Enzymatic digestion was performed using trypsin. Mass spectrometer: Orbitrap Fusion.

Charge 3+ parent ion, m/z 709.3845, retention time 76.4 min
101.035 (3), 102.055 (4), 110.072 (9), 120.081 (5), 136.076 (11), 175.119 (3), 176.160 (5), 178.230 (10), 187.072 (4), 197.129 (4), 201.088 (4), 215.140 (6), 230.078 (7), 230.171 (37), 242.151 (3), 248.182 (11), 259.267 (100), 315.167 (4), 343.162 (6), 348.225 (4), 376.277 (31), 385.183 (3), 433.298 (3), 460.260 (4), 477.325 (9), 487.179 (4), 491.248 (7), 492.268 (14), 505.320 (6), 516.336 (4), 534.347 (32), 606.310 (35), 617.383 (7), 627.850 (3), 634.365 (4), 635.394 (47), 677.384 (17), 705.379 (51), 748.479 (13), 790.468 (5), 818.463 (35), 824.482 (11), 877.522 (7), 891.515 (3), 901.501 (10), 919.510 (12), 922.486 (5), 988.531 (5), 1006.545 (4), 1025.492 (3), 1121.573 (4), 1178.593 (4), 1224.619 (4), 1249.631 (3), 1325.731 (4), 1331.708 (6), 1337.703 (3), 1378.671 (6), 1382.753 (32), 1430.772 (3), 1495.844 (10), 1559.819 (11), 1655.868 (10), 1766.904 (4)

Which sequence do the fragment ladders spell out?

With m/z 709.3845 and charge 3+, the precursor has a neutral mass of 2125.132 Da.

Stepping through the y ions from the C-terminus, beginning from water plus a proton (19.018):
y1 376.277: +357.259 = K(+229.16)
y2 477.325: +101.048 = T
y3 534.347: +57.022 = G
y4 635.394: +101.047 = T
y5 748.479: +113.085 = L/I
y6 877.522: +129.043 = E
How far from the last y ion to MH+? 1248.62 = an open gap

b ions in order from the N-terminus, measured from a proton (1.007):
b2 492.268: +491.261 = a mass that would fit D + F, or M + M, after taking off the terminal +229.16
b3 606.310: +114.042 = N
b4 705.379: +99.069 = V
b5 818.463: +113.084 = L/I
b6 919.510: +101.047 = T
b7 1006.545: +87.035 = S
b8 1121.573: +115.028 = possibly D
b9 1178.593: +57.020 = G
b10 1249.631: +71.038 = A
b11 1378.671: +129.040 = E

Sequence with mass gaps: [gap 491.261]NVLTS[gap 115.028]GAELTGTK[+229.1629]. L stands for leucine or isoleucine, which have the same mass.

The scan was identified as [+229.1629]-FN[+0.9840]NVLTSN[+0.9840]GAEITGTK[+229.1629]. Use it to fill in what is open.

The gap of 491.261 is [+229.1629]-FN[+0.9840], calculated 491.258.
The gap of 115.028 is N[+0.9840], calculated 115.027.
The peptide's calculated mass is 2125.131 Da.

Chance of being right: 95%
What each peak is: 102.055: immonium E | 120.081: immonium F | 197.129: int(LT-H2O) | 201.088: int(AE) | 215.140: int(LT) | 230.078: int(N[+0.9840]N) | 230.171: tag ion | 376.277: y1+ | 477.325: y2+ | 492.268: b2+ | 516.336: y3-H2O+ | 534.347: y3+ | 606.310: b3+ | 617.383: y4-H2O+ | 635.394: y4+ | 677.384: a4+ | 705.379: b4+ | 748.479: y5+ | 790.468: a5+ | 818.463: b5+ | 877.522: y6+ | 891.515: a6+ | 901.501: b6-H2O+ | 919.510: b6+ | 988.531: b7-H2O+ | 1006.545: b7+ | 1121.573: b8+ | 1178.593: b9+ | 1249.631: b10+ | 1378.671: b11+